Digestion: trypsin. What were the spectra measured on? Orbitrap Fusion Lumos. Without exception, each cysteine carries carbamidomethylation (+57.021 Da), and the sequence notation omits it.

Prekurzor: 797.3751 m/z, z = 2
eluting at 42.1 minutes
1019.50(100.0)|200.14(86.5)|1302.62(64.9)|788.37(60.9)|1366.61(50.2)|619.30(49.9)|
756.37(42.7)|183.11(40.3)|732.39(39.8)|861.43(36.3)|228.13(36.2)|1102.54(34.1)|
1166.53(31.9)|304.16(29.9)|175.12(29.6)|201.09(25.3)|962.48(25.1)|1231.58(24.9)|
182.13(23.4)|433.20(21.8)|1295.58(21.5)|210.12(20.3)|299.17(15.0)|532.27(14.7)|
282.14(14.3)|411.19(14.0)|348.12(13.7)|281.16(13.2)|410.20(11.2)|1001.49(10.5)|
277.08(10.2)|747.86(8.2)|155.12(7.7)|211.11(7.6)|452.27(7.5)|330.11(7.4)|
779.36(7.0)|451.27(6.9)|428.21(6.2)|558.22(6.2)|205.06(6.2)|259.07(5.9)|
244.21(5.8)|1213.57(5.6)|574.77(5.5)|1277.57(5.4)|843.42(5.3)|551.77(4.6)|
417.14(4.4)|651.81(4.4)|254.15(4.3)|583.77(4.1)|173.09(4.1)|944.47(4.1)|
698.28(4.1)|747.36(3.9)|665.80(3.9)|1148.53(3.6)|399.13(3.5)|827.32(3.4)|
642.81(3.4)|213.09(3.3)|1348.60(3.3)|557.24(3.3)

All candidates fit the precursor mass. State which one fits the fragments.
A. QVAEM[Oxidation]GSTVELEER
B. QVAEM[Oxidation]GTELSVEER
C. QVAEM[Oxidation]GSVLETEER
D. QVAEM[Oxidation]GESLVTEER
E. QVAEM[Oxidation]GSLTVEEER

Candidate B. Matched ions (b and y): 12 for A, 16 for B, 12 for C, 12 for D and 12 for E.

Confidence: near certain
Fragment ions: 175.12 = y1, 304.16 = y2, 433.20 = y3, 532.27 = y4, 619.30 = y5, 732.39 = y6, 861.43 = y7, 962.48 = y8, 1019.50 = y9, 1166.53 = y10, 583.77 = y10^2, 1295.58 = y11, 1366.61 = y12, 228.13 = b2, 299.17 = b3, 428.21 = b4, 843.42 = y7-H2O, 944.47 = y8-H2O, 1001.49 = y9-H2O, 1102.54 = y10-CH4SO, 1148.53 = y10-H2O, 551.77 = y10-CH4SO^2, 574.77 = y10-H2O^2, 1231.58 = y11-CH4SO, 1277.57 = y11-H2O, 1302.62 = y12-CH4SO, 1348.60 = y12-H2O, 210.12 = b2-H2O, 211.11 = b2-NH3, 281.16 = b3-H2O, 282.14 = b3-NH3, 410.20 = b4-H2O, 411.19 = b4-NH3, 557.24 = b5-H2O, 558.22 = b5-NH3, 200.14 = a2, 788.37 = parent-H2O^2, 173.09 = AE-CO internal, 201.09 = AE internal, 205.06 = M[Oxidation]G internal, 259.07 = EM[Oxidation]-H2O internal, 277.08 = EM[Oxidation] internal, 330.11 = AEM[Oxidation]-H2O internal, 348.12 = AEM[Oxidation] internal